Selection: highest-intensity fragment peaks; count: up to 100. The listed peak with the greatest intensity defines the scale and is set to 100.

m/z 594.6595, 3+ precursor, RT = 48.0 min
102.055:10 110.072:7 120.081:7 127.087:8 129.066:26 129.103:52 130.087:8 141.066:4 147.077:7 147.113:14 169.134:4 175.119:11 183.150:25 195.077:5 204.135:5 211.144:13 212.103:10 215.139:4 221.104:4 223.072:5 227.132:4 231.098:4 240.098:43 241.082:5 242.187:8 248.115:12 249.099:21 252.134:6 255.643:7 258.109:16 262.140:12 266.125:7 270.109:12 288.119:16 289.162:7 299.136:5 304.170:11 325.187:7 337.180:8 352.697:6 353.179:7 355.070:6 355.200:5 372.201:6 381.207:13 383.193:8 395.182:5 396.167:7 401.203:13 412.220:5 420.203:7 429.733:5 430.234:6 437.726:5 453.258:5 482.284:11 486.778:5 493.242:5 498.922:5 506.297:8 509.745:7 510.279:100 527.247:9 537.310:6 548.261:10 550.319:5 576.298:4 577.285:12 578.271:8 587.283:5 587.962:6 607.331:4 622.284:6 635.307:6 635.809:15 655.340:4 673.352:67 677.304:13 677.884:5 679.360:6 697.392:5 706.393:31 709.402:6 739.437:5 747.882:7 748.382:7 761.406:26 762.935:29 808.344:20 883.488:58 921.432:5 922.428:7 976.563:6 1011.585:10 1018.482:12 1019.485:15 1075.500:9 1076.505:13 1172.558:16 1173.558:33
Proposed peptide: EQLGTEIKPIPSNIDK (almost certain)
Chemical formula: C78H132N20O27; Calculated monoisotopic mass: 1780.9571 Da; Share of listed intensity explained: 38%; From protein: Probable ATP-dependent RNA helicase DDX6 (DDX6, P26196)
Identified fragments: 147.11 y1, 262.14 y2, 576.30 y5, 673.35 y6, 337.18 y6^2, 883.49 y8, 1011.59 y9, 506.30 y9^2, 677.88 y12^2, 706.39 y13^2, 762.94 y14^2, 258.11 b2, 129.10 y1-H2O, 130.09 y1-NH3, 655.34 y6-H2O, 697.39 y13-H2O^2, 240.10 b2-H2O, 241.08 b2-NH3, 353.18 b3-H2O, 102.06 a1, 270.11 GTE-H2O internal, 288.12 GTE internal, 299.14 PSN internal, 401.20 LGTE internal, 412.22 IPSN internal, 527.25 PSNID internal

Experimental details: Sample source (organism): Homo sapiens. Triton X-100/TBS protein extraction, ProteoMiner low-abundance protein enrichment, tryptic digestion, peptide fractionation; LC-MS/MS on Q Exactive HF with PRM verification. Sample details: material: kidney tissue; method: LC-MS/MS, Q Exactive HF. Fragment ions were generated by HCD.